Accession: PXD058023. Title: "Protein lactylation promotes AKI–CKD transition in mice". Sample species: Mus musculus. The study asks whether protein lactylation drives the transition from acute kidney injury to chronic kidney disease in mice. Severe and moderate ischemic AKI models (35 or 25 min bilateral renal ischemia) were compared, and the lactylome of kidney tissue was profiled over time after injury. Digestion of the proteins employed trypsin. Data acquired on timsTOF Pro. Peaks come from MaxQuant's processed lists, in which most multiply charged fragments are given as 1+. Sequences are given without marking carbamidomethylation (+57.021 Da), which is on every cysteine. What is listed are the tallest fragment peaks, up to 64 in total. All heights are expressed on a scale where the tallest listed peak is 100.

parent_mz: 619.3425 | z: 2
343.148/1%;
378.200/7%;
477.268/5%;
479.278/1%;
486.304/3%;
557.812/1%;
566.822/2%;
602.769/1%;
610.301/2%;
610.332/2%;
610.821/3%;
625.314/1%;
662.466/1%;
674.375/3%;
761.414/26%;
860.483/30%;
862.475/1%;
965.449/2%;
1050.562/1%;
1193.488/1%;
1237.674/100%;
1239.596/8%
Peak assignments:
b2	378.200
b3	477.268
y4	486.304
precursor-H2O++	610.332
precursor-NH3++	610.821
y6	674.375
y7	761.414
y8	860.483
precursor	1237.674
Proposed sequence: YK(hib)VSTSPLTR
Estimated confidence: low, 40%